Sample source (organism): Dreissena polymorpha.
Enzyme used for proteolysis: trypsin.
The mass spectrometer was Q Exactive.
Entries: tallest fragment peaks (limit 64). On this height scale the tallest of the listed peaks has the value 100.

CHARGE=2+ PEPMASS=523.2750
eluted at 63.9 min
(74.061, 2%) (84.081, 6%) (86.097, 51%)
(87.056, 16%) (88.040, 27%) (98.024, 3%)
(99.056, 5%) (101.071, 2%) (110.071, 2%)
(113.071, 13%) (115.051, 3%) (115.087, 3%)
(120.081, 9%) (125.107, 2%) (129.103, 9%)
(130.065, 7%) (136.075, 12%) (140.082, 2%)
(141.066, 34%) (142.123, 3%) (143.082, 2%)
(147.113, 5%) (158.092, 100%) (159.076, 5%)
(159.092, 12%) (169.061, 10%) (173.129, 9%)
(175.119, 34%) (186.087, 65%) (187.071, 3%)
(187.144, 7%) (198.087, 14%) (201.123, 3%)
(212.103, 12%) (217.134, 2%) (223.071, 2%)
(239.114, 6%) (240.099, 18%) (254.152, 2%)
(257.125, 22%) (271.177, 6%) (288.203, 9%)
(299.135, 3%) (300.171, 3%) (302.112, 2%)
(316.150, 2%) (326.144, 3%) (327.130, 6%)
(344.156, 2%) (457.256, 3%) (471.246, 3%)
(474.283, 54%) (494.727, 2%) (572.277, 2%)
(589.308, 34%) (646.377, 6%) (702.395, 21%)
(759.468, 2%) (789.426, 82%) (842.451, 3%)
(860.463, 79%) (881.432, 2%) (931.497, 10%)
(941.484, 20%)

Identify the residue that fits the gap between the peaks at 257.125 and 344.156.
A residue mass of 87.032, that of serine (S), matches the observed gap of 87.031.

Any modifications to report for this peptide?
No.

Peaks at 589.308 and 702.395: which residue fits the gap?
The two peaks differ by 113.087; this matches leucine or isoleucine (L/I), residue mass 113.084.

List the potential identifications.
NAASLDWLR (confidence 0.99)

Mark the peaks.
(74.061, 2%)[unknown] (84.081, 6%)[unknown] (86.097, 51%)[L/I immonium]
(87.056, 16%)[a1] (88.040, 27%)[D immonium] (98.024, 3%)[unknown]
(99.056, 5%)[unknown] (101.071, 2%)[unknown] (110.071, 2%)[unknown]
(113.071, 13%)[unknown] (115.051, 3%)[unknown] (115.087, 3%)[int(AA-CO)]
(120.081, 9%)[unknown] (125.107, 2%)[unknown] (129.103, 9%)[unknown]
(130.065, 7%)[unknown] (136.075, 12%)[unknown] (140.082, 2%)[unknown]
(141.066, 34%)[int(AS-H2O)] (142.123, 3%)[unknown] (143.082, 2%)[int(AA)]
(147.113, 5%)[unknown] (158.092, 100%)[a2] (159.076, 5%)[int(AS)]
(159.092, 12%)[W immonium] (169.061, 10%)[b2-NH3] (173.129, 9%)[int(SL-CO)]
(175.119, 34%)[y1] (186.087, 65%)[b2] (187.071, 3%)[unknown]
(187.144, 7%)[unknown] (198.087, 14%)[unknown] (201.123, 3%)[int(SL)]
(212.103, 12%)[unknown] (217.134, 2%)[unknown] (223.071, 2%)[unknown]
(239.114, 6%)[b3-H2O] (240.099, 18%)[b3-NH3] (254.152, 2%)[unknown]
(257.125, 22%)[b3] (271.177, 6%)[y2-NH3] (288.203, 9%)[y2]
(299.135, 3%)[unknown] (300.171, 3%)[int(WL)] (302.112, 2%)[int(DW)]
(316.150, 2%)[int(SLD)] (326.144, 3%)[b4-H2O] (327.130, 6%)[b4-NH3]
(344.156, 2%)[b4] (457.256, 3%)[y3-NH3] (471.246, 3%)[unknown]
(474.283, 54%)[y3] (494.727, 2%)[unknown] (572.277, 2%)[unknown]
(589.308, 34%)[y4] (646.377, 6%)[unknown] (702.395, 21%)[y5]
(759.468, 2%)[unknown] (789.426, 82%)[y6] (842.451, 3%)[y7-H2O]
(860.463, 79%)[y7] (881.432, 2%)[unknown] (931.497, 10%)[y8]
(941.484, 20%)[unknown]

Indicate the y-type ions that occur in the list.
y1, y2, y3, y4, y5, y6, y7 and y8.

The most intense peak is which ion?
m/z 158.092 is a2: the first 2 residues (NA), charge 1+, minus CO.